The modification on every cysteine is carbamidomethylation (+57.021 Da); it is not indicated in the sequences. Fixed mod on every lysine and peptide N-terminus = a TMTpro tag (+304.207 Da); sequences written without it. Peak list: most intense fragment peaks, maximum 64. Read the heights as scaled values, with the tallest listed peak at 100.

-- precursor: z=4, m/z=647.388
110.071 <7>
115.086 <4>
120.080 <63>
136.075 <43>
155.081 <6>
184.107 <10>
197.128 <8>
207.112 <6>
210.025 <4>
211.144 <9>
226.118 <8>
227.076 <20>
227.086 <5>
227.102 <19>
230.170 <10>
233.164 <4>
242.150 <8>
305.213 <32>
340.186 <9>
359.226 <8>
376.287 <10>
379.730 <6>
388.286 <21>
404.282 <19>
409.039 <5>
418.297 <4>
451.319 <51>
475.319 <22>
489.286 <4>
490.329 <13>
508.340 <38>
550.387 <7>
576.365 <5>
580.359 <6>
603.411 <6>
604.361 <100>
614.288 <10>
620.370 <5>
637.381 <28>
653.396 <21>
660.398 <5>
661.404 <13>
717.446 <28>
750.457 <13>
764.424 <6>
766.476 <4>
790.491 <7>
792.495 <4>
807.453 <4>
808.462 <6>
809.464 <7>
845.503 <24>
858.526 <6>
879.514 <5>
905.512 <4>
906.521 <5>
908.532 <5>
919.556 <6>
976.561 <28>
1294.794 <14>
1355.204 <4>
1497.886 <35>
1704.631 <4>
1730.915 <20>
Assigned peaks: 451.319: y1 +K | 508.340: y2 +G | 637.381: y3 +E | 879.514: y5 +EL | 976.561: y6 +P | 404.282: b1 +V | 475.319: b2 +A | 604.361: b3 +E | 717.446: b4 +L | 845.503: b5 +Q | 1497.886: b8 +YGK | 490.329: y2-H2O | 376.287: a1 | 576.365: a3 | 211.144: internal LP | 227.102: internal PE | 242.150: internal LQ | 340.186: internal LPE | 603.411: internal GKL | 653.396: internal YGK | 766.476: internal YGKL | 136.075: imm Y | 305.213: whole tag
Best candidate: VAELQYGKLPELEGK
ID confidence: very high
Next best: n/a
PTMs: only the fixed ones | Chemical formula: C100[13C]21H199N21[15N]6O33 | Monoisotopic mass: 2585.5250 Da | Share of listed intensity explained: 61% | Neutral mass: 2585.523 Da | Residues the ladder does not order: Y6-K8, E11-L12

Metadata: Digestion was done with trypsin. The mass spectrometer was Orbitrap Exploris 480. Fragments with a clear isotope pattern were recalculated as singly charged ions.